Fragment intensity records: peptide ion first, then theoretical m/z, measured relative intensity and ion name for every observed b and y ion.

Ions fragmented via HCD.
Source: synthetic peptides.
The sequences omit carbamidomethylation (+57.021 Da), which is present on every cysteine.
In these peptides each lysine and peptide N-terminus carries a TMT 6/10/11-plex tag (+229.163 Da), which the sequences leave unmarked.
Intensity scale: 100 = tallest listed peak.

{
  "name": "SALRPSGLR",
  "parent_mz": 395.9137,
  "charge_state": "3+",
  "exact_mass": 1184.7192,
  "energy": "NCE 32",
  "ions": [[175.119, 45, "y1+"], [265.158, 22, "y5++"], [288.203, 2, "y2+"], [317.202, 8, "b1+"], [329.216, 46, "b4++"], [343.209, 3, "y6++"], [345.224, 9, "y3+"], [388.239, 56, "b2+"], [399.751, 5, "y7++"], [432.257, 22, "y4+"], [435.269, 8, "y8++"], [449.769, 38, "b7++"], [501.323, 30, "b3+"], [506.311, 25, "b8++"], [529.309, 100, "y5+"], [898.531, 2, "b7+"]]
}

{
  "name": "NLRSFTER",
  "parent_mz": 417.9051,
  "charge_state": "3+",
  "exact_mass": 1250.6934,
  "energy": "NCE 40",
  "ions": [[175.119, 100, "y1+"], [304.162, 15, "y2+"], [307.203, 23, "b3++"], [344.213, 98, "b1+"], [350.719, 12, "b4++"], [398.209, 3, "y6++"], [405.209, 37, "y3+"], [424.253, 7, "b5++"], [454.751, 7, "y7++"], [457.297, 35, "b2+"], [474.777, 5, "b6++"], [539.298, 6, "b7++"], [552.278, 22, "y4+"], [639.310, 56, "y5+"]]
}

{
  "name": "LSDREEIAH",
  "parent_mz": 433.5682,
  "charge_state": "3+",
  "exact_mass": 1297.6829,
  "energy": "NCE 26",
  "ions": [[156.077, 41, "y1+"], [227.114, 4, "y2+"], [340.198, 1, "y3+"], [343.254, 2, "b1+"], [351.211, 2, "b4++"], [377.696, 5, "y6++"], [415.732, 2, "b5++"], [430.286, 1, "b2+"], [480.253, 26, "b6++"], [536.795, 28, "b7++"], [545.313, 9, "b3+"], [572.314, 100, "b8++"], [598.283, 1, "y5+"], [959.500, 1, "b6+"]]
}